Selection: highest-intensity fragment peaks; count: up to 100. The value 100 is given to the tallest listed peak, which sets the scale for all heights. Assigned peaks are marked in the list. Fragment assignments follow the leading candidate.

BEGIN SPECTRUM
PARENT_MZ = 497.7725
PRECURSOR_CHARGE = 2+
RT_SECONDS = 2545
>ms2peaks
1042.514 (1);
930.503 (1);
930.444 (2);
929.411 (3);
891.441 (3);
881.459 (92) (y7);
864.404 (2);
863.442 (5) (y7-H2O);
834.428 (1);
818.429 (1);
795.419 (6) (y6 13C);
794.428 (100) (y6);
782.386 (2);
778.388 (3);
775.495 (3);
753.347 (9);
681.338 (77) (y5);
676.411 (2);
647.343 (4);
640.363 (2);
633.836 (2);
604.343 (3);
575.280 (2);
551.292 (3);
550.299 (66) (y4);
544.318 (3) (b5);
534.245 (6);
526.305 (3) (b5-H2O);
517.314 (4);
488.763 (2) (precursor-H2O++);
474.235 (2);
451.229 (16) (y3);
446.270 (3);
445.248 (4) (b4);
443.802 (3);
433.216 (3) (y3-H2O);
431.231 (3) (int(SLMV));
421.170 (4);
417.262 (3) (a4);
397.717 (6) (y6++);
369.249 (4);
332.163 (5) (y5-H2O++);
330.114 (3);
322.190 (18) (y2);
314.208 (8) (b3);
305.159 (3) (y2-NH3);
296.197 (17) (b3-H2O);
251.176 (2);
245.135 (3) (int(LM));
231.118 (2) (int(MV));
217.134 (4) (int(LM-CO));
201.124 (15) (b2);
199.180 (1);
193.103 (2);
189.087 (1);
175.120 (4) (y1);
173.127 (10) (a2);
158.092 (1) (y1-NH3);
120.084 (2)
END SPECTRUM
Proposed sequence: ISLMVEFR
Conf.: 0.99
Other candidates: none in contention
Mods: none; Elemental formula: C45H75N11O12S; Matched intensity: 85%; Bond coverage: 7 of 7; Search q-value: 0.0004; From protein: AAA ATPase, putative (Tb11.01.4940, Q382K0); Location: 922-929; Precursor neutral mass: 993.530 Da

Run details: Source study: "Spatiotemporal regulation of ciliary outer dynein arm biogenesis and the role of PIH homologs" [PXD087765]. Source species: Trypanosoma brucei. Sample details: genotype: PIH1D1 RNAi knockdown. Proteolysis: trypsin. Measured on TripleTOF 5600.